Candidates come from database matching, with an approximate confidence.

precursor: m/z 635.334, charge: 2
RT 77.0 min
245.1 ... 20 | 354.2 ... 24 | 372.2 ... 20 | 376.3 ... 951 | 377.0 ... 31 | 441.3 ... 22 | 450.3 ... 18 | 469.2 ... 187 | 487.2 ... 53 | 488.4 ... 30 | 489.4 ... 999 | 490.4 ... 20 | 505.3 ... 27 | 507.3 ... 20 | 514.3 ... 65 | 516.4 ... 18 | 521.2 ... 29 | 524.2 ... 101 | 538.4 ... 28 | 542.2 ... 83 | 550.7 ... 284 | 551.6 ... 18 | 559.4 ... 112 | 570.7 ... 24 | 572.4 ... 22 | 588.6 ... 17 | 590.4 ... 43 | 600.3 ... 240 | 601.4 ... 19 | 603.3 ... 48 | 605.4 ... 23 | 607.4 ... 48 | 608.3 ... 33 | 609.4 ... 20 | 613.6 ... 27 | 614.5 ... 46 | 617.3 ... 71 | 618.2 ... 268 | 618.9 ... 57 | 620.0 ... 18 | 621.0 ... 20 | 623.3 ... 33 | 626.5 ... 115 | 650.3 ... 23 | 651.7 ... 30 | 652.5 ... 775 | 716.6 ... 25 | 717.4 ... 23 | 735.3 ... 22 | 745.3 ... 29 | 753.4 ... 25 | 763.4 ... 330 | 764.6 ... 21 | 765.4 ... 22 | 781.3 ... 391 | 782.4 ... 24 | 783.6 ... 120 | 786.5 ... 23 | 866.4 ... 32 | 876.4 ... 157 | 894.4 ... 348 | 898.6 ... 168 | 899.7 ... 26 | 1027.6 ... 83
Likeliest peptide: ELEDMYLK(+229.16), probability 99%
Modified residues: a TMT 6/10/11-plex tag on K8 | Formula: C54[13C]4H93N10[15N]O18S | Monoisotopic mass: 1268.6525 Da | Cleavages seen: 6 of 7 | Protein match: Switch-associated protein 70 (SWAP70, Q9UH65) | Position in protein: 421-428 | Taxon: Homo sapiens | Measured neutral mass: 1268.653 Da | Residues the ladder does not order: E1-L2
Matched peaks:
- 489.4: y2
- 376.3: y1
- 652.5: y3
- 781.3: b6
- 894.4: b7
- 763.4: b6-H2O
- 618.2: b5
- 600.3: b5-H2O
- 469.2: b4-H2O
- 898.6: y5
- 876.4: b7-H2O
- 783.6: y4
- 626.5: precursor-H2O^2+
- 1027.6: y6
- 514.3: y6^2+
- 487.2: b4
- 866.4: a7
- 899.7: y5 isotope
- 753.4: a6
- 354.2: b3-H2O
- 782.4: b6 isotope
- 764.6: b6-H2O isotope
- 372.2: b3
- 490.4: y2 isotope
- 601.4: b5-H2O isotope

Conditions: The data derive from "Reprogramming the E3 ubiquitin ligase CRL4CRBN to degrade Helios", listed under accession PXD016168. The biological source of the sample is Homo sapiens. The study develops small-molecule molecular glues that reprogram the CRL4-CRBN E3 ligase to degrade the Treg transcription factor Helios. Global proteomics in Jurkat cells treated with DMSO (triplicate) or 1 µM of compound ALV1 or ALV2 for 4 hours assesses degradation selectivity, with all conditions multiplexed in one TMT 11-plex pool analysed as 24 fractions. Sample details: run type: fraction series; strain: Jurkat; material: cells; health: T-cell acute lymphoblastic leukemia cell line; time: 4 hours; tmt channels: vehicle (DMSO) x3, ALV1 1 µM, ALV2 1 µM; fraction: 22. The sample was digested using trypsin. The instrument in this experiment was Orbitrap Fusion Lumos; ions were fragmented by CID. Expect fragment mass errors of up to 0.5 m/z.